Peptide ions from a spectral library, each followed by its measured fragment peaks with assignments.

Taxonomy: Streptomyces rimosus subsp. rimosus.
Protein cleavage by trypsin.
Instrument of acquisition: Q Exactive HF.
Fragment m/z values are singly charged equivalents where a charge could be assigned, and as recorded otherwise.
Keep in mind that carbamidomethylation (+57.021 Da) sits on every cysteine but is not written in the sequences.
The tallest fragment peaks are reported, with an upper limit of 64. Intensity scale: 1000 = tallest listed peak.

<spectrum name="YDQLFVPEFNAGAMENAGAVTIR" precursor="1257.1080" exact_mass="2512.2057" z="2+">
<peak_mz>175.12 227.10 242.15 244.09 247.14 261.16 279.10 296.12 357.18 360.23 372.19 378.16 389.25 407.16 426.17 443.27 461.20 471.26 492.24 504.25 509.20 520.24 525.23 554.22 559.25 574.29 603.32 616.38 619.30 622.29 639.32 650.29 667.31 687.42 721.36 748.36 766.38 801.46 930.51 1061.55 1132.59 1189.60 1260.64 1374.68 1521.75 1650.79 1675.87 1703.83 1729.84 1730.82 1747.85 1750.84 1846.91 1993.99 2611.33</peak_mz>
<h>18 13 15 23 10 27 21 13 41 13 22 13 13 99 11 10 15 12 22 32 14 51 12 14 11 22 11 16 17 26 28 14 46 12 19 18 24 33 19 30 19 62 39 55 58 22 10 15 11 61 1000 17 126 23 11</h>
<ion>"y1+" "int. PE" "int. QL" "int. DQ" "int. FV" "int. LF" "b2+" "" "int. DQL" "int. LFV" "" "" "y3+" "b3+" "" "" "" "" "a4+" "int. DQLF" "" "b4+" "" "" "int. PEFNA" "" "" "y6+" "" "" "a5+" "b5-NH3+" "b5+" "y7+" "" "b6-H2O+" "b6+" "y8+" "y9+" "y10+" "y11+" "y12+" "y13+" "y14+" "y15+" "y16+" "" "" "y17-H2O+" "y17-NH3+" "y17+" "" "y18+" "y19+" ""</ion>
</spectrum>
Certainty: near certain

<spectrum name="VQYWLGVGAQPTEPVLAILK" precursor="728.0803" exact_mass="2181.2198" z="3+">
<peak_mz>159.09 167.02 169.13 171.11 175.12 181.10 197.13 199.11 211.11 214.12 228.13 257.12 260.20 285.16 292.13 300.17 310.14 310.21 322.16 328.15 350.15 369.18 373.28 381.25 391.20 413.21 444.32 449.18 461.18 463.23 478.21 494.33 510.29 524.27 549.29 557.40 574.27 577.28 591.30 607.42 619.33 631.29 634.30 637.36 690.37 708.39 719.39 730.37 747.38 753.52 818.44 821.48 846.45 875.45 882.57 903.47 934.57 974.50 983.62 1062.66 1080.67 1164.57 1191.70 1360.69</peak_mz>
<h>64 39 65 65 39 71 60 49 79 50 308 73 74 72 51 39 112 70 70 83 130 65 50 176 167 40 84 41 44 48 60 136 38 52 50 94 42 68 40 45 64 41 47 72 104 145 44 44 230 549 52 109 75 53 127 137 41 47 137 118 1000 69 88 116</h>
<ion>"imm W" "" "int. PV-CO" "int. LG" "" "int. PT-H2O" "int. PV" "int. PT" "b2-NH3+" "int. GVG" "b2+" "int. GAQ" "y2+" "int. GVGA" "int. QY" "int. WL" "int. PTE-H2O" "int. PVL" "int. YW-CO" "int. PTE" "int. YW" "" "y3+" "int. PVLA" "b3+" "" "y4+" "" "" "int. YWL" "int. QYW" "int. PVLAI" "" "int. PTEPV" "a4+" "y5+" "" "b4+" "" "int. PVLAIL" "" "" "" "int. PTEPVL" "" "" "a6+" "" "b6+" "y7+" "" "" "b7+" "" "y8+" "b8+" "" "b9+" "y9+" "y10-H2O+" "y10+" "" "y11-NH3+" ""</ion>
</spectrum>
Certainty: near certain

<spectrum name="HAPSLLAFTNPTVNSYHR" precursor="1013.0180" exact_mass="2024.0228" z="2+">
<peak_mz>173.13 175.12 181.11 201.12 209.10 244.09 280.17 297.16 298.18 315.17 339.20 343.16 355.16 374.24 393.19 397.21 411.26 426.20 442.23 444.21 454.23 473.31 482.30 483.22 515.28 525.27 541.30 543.28 580.24 619.28 624.34 640.37 676.31 690.39 693.32 694.32 711.34 733.33 739.44 793.39 804.37 810.42 837.46 918.41 923.51 973.49 1081.47 1087.53 1152.51 1188.58 1267.53 1335.65 1365.56 1381.58 1406.68 1481.65 1519.77 1580.72 1632.84 1681.77 1719.88 1798.92 1816.94 2007.01</peak_mz>
<h>42 124 228 70 516 99 39 91 77 72 42 56 66 65 86 49 62 249 75 66 55 57 60 80 48 190 144 72 108 272 46 113 97 66 88 162 89 140 48 70 100 142 40 170 51 334 221 179 278 249 190 311 46 664 364 671 201 156 40 181 45 46 1000 100</h>
<ion>"" "y1+" "a2+" "" "b2+" "" "" "int. TVN-H2O" "" "int. TVN" "" "" "" "" "b4+" "" "int. PSLL" "" "" "" "" "" "int. PSLLA" "" "" "" "" "" "" "" "" "" "y5+" "b7+" "" "" "" "" "" "" "" "" "b8+" "" "" "y8+" "" "y9+" "" "y10+" "" "y11+" "" "" "y12+" "" "y13+" "" "" "" "y15+" "y16-H2O+" "y16+" ""</ion>
</spectrum>
Certainty: near certain